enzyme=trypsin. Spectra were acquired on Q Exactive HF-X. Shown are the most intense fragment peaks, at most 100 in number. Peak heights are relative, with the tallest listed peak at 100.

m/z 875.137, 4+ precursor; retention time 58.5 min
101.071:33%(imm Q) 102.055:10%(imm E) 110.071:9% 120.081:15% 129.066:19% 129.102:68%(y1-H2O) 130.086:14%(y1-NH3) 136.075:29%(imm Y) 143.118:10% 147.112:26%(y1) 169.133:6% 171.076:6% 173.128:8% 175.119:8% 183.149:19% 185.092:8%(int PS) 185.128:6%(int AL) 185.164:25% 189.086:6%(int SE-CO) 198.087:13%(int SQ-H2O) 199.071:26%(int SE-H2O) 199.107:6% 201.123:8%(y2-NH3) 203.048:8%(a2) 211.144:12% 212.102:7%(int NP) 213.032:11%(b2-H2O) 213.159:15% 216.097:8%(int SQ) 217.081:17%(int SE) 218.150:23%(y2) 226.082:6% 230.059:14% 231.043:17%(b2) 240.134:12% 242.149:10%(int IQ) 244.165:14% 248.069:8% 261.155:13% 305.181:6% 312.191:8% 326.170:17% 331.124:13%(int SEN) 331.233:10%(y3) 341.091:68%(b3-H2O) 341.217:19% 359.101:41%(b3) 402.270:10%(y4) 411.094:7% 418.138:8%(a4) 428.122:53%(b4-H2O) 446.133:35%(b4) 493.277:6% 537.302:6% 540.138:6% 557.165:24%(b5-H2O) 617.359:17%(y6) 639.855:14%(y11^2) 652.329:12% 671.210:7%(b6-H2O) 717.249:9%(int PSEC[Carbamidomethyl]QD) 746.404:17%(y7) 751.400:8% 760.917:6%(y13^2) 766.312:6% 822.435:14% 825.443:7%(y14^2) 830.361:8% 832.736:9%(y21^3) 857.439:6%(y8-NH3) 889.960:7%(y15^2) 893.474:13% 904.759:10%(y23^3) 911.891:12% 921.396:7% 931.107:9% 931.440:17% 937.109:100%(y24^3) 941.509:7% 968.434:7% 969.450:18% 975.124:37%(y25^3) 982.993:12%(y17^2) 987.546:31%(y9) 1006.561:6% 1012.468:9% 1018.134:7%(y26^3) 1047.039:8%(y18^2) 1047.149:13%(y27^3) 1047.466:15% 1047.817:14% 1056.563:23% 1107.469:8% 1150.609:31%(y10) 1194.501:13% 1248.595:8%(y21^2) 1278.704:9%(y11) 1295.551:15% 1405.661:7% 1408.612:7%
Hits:
#1 C[Pyro-carbamidomethyl]SQSENPSEC[Carbamidomethyl]QDKGEEELEKYIQESQALAK (more likely than not, 75%)
#2 something unlisted (less likely, 25%)
Precursor neutral mass: 3496.519 Da